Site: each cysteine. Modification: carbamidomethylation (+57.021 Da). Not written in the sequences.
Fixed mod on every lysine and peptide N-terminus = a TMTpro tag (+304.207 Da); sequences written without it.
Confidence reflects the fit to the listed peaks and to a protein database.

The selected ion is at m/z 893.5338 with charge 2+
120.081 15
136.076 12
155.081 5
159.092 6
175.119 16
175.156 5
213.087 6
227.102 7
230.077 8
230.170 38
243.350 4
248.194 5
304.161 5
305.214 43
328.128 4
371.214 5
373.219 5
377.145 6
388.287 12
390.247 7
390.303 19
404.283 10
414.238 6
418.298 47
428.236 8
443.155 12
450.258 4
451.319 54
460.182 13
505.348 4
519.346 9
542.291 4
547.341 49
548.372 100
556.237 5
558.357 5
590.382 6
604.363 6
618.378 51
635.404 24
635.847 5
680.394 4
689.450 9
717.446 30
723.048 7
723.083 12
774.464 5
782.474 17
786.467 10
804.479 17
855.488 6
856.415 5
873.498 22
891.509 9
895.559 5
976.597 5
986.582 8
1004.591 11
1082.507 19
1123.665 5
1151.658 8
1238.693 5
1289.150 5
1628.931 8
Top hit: LEAVSSLFSPK, probability 99%
Monoisotopic mass: 1785.0533 Da | Precursor error: -0.2 ppm | Intensity explained: 65% | Bond coverage: 10 of 10 | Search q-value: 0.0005 | Protein's organism: Rattus norvegicus | Precursor neutral mass: 1785.053 Da
Annotation:
120.081 15 immonium F
136.076 12 none
155.081 5 none
159.092 6 none
175.119 16 none
175.156 5 none
213.087 6 none
227.102 7 none
230.077 8 none
230.170 38 none
243.350 4 none
248.194 5 none
304.161 5 none
305.214 43 intact tag
328.128 4 none
371.214 5 none
373.219 5 none
377.145 6 none
388.287 12 none
390.247 7 none
390.303 19 a1
404.283 10 none
414.238 6 none
418.298 47 b1
428.236 8 none
443.155 12 none
450.258 4 none
451.319 54 y1
460.182 13 none
505.348 4 none
519.346 9 a2
542.291 4 none
547.341 49 b2
548.372 100 y2
556.237 5 none
558.357 5 none
590.382 6 a3
604.363 6 none
618.378 51 b3
635.404 24 y3
635.847 5 none
680.394 4 none
689.450 9 a4
717.446 30 b4
723.048 7 none
723.083 12 none
774.464 5 none
782.474 17 y4
786.467 10 b5-H2O
804.479 17 b5
855.488 6 none
856.415 5 none
873.498 22 b6-H2O
891.509 9 b6
895.559 5 y5
976.597 5 a7
986.582 8 b7-H2O
1004.591 11 b7
1082.507 19 none
1123.665 5 a8
1151.658 8 b8
1238.693 5 b9
1289.150 5 none
1628.931 8 none

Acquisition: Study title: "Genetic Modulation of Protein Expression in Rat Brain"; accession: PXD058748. The material is from Rattus norvegicus. The sample: material: whole brain. Peptides were produced with trypsin as the protease. The spectra come from Orbitrap Fusion, and fragmentation was by HCD.